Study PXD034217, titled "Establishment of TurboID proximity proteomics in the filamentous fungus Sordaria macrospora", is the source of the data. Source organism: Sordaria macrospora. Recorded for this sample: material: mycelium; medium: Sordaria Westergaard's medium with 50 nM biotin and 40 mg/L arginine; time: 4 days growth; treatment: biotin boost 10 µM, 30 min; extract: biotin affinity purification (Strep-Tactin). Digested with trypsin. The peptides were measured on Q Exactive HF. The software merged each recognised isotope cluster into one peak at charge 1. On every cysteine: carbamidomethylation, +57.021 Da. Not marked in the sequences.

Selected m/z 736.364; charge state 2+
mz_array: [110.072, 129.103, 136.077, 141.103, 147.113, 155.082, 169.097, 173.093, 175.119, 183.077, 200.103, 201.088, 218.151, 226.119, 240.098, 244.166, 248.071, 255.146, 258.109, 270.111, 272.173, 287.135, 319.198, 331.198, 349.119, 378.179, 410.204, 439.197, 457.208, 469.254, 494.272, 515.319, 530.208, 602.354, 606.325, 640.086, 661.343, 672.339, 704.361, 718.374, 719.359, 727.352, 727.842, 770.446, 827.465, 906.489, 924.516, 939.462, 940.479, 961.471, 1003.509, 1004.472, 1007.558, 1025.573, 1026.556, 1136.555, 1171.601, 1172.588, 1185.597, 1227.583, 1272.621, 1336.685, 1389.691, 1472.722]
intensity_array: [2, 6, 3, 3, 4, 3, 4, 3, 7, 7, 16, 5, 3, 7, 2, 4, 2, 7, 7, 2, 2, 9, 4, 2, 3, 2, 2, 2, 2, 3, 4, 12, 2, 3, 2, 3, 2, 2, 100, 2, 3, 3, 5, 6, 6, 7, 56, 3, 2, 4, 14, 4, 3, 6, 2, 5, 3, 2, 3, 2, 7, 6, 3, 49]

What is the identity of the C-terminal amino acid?
Lysine (K).

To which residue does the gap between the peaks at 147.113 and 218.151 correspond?
The interval measures 71.038 and matches alanine (A), residue mass 71.037.

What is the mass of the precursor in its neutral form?
1470.713 Da, the result of (m/z minus 1.00728) times 2.

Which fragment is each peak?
{"147.11": "y(1)", "218.15": "y(2)", "319.20": "y(3)", "515.32": "y(5)", "602.35": "y(6)", "770.45": "y(8)", "827.47": "y(9)", "924.52": "y(10)", "1025.57": "y(11)", "1185.60": "y(12)", "1272.62": "y(13)", "200.10": "b(2)", "287.14": "b(3)", "129.10": "y(1)-H2O", "1007.56": "y(11)-H2O", "183.08": "b(2)-NH3", "270.11": "b(3)-NH3", "530.21": "b(5)-H2O", "727.35": "p-H2O^2", "226.12": "internal-GPA", "349.12": "internal-SCT", "410.20": "internal-PGPAS"}

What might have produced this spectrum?
AQSCTPGPASPVTAK (99%)

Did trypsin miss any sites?
Missed cleavages: none.

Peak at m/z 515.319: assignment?
m/z 515.319: y(5), the last 5 residues (PVTAK), charge 1+.